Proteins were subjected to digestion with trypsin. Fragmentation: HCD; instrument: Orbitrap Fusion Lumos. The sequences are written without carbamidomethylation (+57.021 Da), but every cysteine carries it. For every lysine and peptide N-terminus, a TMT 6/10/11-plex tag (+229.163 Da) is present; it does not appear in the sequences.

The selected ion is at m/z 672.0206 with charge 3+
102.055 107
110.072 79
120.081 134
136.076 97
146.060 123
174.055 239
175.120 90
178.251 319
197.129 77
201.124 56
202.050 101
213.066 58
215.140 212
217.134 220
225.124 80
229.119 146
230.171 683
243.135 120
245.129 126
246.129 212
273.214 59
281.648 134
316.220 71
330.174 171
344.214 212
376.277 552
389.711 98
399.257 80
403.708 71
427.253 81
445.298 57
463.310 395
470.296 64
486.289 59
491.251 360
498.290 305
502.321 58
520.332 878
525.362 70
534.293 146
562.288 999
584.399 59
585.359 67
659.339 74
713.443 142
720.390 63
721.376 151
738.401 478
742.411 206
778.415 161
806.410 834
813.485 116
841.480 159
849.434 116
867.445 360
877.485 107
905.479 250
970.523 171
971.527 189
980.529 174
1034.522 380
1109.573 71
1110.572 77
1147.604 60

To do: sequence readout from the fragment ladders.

A precursor at m/z 672.0206 with charge 3+ means a neutral mass of 2013.040 Da.

Starting from water plus a proton (19.018), the y series reads from the C-terminus:
y1 376.277: +357.259 = K(+229.16)
y2 463.310: +87.033 = S
y3 520.332: +57.022 = G
y 738.401: +218.069 = a gap, perhaps A + M(+15.99), or M + S
y 867.445: +129.044 = E
y 980.529: +113.084 = L/I
y 1109.573: +129.044 = E
Going from the last y ion to the whole peptide (MH+): 904.47 = a gap (residues unknown)

b series from the N-terminal end, starting value H+ (1.007):
b1 344.214: +343.207 = N with the terminal +229.16
b2 491.251: +147.037 = M(+15.99)
b3 562.288: +71.037 = A
b4 659.339: +97.051 = P
b5 806.410: +147.071 = F
b6 905.479: +99.069 = V
b7 1034.522: +129.043 = E
b8 1147.604: +113.082 = L/I

The steps fix NM[Oxidation]APFVELE<gap 218.069>GSK, where a mass stands for residues that they leave open. L stands for leucine or isoleucine, which have the same mass.

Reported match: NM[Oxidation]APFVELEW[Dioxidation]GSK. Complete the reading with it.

Gap 218.069 -> W[Dioxidation] (218.069)
Peptide mass: 2013.028 Da (calculated).

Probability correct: 0.90
Peak assignments:
- 562.288: b3
- 520.332: y3
- 806.410: b5
- 230.171: intact tag
- 376.277: y1
- 738.401: y4
- 463.310: y2
- 1034.522: b7
- 491.251: b2
- 867.445: y5
- 498.290: b3-64
- 905.479: b6
- 217.134: int. PF-28
- 215.140: int. EL-28
- 344.214: b1
- 742.411: b5-64
- 971.527: b7-64 13C
- 980.529: y6
- 970.523: b7-64
- 778.415: a5
- 841.480: b6-64
- 721.376: y4-17
- 534.293: a3
- 229.119: int. VE
- 120.081: immonium F
- 245.129: int. PF
- 243.135: int. EL
- 849.434: y5-18
- 877.485: a6
- 102.055: immonium E
- 427.253: b2-64
- 225.124: int. EL-18
- 1110.572: y7 13C
- 659.339: b4
- 316.220: a1
- 1109.573: y7
- 720.390: y4-18
- 1147.604: b8
- 502.321: y3-18
- 445.298: y2-18
- 201.124: int. VE-28